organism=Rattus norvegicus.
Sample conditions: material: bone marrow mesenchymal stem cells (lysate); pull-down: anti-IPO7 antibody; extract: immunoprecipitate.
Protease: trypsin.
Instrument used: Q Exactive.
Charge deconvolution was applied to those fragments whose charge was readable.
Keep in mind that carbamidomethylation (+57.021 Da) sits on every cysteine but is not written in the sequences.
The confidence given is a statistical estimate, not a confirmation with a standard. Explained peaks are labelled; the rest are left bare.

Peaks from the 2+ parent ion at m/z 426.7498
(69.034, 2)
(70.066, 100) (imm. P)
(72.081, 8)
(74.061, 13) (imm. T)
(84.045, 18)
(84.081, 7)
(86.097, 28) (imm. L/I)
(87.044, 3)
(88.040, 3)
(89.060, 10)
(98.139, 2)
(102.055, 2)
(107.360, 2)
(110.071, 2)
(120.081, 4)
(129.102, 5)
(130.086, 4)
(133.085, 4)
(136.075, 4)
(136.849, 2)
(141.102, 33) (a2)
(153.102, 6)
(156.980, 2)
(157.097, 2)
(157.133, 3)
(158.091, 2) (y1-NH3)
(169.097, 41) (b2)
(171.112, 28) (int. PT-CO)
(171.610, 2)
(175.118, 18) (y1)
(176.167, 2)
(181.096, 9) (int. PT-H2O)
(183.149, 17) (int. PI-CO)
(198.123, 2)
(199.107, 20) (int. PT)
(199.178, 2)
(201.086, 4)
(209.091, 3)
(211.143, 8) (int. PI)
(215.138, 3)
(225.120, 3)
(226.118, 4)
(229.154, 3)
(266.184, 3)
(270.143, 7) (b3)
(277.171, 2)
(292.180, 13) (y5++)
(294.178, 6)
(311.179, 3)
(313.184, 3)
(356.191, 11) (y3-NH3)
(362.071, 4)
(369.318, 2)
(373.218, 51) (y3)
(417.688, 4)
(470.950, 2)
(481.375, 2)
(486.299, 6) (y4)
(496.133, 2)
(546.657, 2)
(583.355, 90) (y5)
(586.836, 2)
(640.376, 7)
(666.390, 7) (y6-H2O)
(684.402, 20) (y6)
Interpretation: APTPIPTR
Posterior probability: 0.98
Not ruled out: none in contention
Elemental formula: C38H65N11O11; Theoretical neutral mass: 851.4865 Da; Protein match: Drebrin (Dbn1, Q07266); Position in protein: 375-382; Observed mass: 851.485 Da; Peptide ends: one end was not made by the enzyme